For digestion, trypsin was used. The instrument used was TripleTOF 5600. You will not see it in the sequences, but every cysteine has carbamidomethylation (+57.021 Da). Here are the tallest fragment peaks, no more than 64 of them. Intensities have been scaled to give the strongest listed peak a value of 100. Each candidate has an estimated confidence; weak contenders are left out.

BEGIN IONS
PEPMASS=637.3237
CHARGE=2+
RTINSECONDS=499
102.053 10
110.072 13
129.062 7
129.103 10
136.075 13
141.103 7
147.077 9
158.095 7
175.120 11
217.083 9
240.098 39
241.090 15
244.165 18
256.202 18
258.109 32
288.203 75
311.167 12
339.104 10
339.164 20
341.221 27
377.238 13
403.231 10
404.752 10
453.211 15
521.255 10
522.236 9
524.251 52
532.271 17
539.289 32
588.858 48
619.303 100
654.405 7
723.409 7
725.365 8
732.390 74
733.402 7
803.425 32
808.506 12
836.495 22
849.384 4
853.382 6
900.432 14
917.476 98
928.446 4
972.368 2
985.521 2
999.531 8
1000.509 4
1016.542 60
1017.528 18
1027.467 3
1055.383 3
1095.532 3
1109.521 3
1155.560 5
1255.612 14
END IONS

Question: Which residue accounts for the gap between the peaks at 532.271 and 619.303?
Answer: Gap 87.032: serine (S), residue mass 87.032.

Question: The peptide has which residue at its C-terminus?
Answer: The residue is arginine (R).

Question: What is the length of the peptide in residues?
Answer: It has 11 residues.

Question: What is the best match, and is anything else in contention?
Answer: EQVNALSEDLR [confident, 99%]

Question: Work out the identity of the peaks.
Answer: 158.095 = y(1)-NH3; 175.120 = y(1); 217.083 = int. SE; 240.098 = b(2)-H2O; 258.109 = b(2); 288.203 = y(2); 339.164 = b(3)-H2O; 403.231 = y(3); 453.211 = b(4)-H2O; 524.251 = b(5)-H2O; 532.271 = y(4); 619.303 = y(5); 732.390 = y(6); 803.425 = y(7); 900.432 = y(8)-NH3; 917.476 = y(8); 1016.542 = y(9)

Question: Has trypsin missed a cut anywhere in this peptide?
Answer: Missed cleavages: none.

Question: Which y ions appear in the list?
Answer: y1, y2, y3, y4, y5, y6, y7, y8 and y9.

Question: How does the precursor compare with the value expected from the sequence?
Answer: The error is +1.5 ppm relative to the theoretical m/z of 637.3228.

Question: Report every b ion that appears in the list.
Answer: b2.